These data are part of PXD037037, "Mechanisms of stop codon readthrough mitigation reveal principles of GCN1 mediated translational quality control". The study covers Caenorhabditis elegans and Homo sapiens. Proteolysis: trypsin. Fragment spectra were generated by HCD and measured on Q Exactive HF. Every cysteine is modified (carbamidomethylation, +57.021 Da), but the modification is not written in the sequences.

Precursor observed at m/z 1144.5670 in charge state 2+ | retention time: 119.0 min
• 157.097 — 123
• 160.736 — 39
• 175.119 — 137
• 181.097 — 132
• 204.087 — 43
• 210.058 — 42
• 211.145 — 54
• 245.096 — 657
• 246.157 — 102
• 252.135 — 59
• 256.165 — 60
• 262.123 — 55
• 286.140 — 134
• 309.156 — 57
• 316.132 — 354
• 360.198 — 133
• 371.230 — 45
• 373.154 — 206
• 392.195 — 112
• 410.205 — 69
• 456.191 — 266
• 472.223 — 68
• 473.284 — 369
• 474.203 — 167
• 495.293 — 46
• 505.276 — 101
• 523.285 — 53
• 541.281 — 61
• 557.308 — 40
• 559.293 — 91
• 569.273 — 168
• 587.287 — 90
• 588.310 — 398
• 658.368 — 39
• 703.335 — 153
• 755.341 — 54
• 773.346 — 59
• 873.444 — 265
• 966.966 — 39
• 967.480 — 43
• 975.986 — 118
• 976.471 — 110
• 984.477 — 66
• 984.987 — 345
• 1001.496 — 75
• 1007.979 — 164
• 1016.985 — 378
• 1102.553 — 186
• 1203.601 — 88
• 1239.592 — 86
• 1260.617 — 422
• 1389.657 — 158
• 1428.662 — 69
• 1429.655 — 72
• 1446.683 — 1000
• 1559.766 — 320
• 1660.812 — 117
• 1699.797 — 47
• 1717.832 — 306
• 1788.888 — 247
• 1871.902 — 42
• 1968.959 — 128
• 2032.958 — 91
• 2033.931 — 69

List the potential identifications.
GVVPM(ox)AGTIGEGTTQGLDDLNAR (confidence 99%)

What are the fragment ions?
157.097  b2
175.119  y1
245.096  PM(ox) internal
246.157  y2
256.165  b3
286.140  GLD internal
316.132  PM(ox)A internal
360.198  y3
373.154  PM(ox)AG internal
473.284  y4
474.203  PM(ox)AGT internal
587.287  PM(ox)AGTI internal
588.310  y5
703.335  y6
873.444  y8
984.477  y9-NH3
984.987  y20-CH4SO++
1001.496  y9
1007.979  y20-H2O++
1016.985  y20++
1102.553  y10
1203.601  y11
1260.617  y12
1389.657  y13
1428.662  y14-H2O
1429.655  y14-NH3
1446.683  y14
1559.766  y15
1660.812  y16
1717.832  y17
1788.888  y18
1871.902  y19-CH4SO
1968.959  y20-CH4SO
2032.958  y20

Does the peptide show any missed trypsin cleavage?
No site was missed.

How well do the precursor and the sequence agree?
Expected m/z 1144.5630; deviation +3.5 ppm.